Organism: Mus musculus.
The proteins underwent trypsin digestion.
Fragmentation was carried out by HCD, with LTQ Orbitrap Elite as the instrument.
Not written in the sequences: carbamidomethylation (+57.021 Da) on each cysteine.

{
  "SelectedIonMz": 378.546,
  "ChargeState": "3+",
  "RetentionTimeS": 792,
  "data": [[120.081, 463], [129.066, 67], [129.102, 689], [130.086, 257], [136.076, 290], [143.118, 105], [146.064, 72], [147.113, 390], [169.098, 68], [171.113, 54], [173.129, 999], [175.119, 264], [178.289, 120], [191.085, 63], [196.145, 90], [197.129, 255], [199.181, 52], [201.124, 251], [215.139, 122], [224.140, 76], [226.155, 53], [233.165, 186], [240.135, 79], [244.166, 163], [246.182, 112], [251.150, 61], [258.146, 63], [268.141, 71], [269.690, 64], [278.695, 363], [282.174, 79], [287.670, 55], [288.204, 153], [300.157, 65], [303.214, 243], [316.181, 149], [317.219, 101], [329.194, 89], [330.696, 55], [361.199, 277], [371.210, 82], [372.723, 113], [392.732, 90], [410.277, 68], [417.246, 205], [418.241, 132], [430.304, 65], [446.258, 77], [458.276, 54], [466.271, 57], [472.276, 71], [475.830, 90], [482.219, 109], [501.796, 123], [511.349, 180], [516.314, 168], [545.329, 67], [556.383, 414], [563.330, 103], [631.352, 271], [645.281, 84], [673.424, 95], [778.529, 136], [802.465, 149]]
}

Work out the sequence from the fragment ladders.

In neutral form, the 3+ precursor at m/z 378.546 has a mass of 1132.616 Da.

y series | from C-terminus | start H2O + H+ (19.018):
y1 147.113: +128.095 = K
y2 246.182: +99.069 = V
y3 317.219: +71.037 = A
y4 430.304: +113.085 = L/I
y5 545.329: +115.025 = D
y6 673.424: +128.095 = K
y7 802.465: +129.041 = E
Subtract the last y ion from the whole peptide (MH+): 331.16 = a gap, not read here

Result: <331.16>EKDLAVK, incomplete where a mass is shown. Read L as L or I.

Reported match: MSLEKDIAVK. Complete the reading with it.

Gap 331.16 -> MSL (331.157)
Its calculated mass is 1132.616 Da, and the precursor gives 1132.616.

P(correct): 0.99
Annotation: y1-H2O = 129.102; y1 = 147.113; y1-NH3 = 130.086; y7 = 802.465; y9²⁺ = 501.796; y2 = 246.182; y3 = 317.219; y6 = 673.424; y7-H2O²⁺ = 392.732; y5 = 545.329; y4 = 430.304; a2 = 191.085; y8²⁺ = 458.276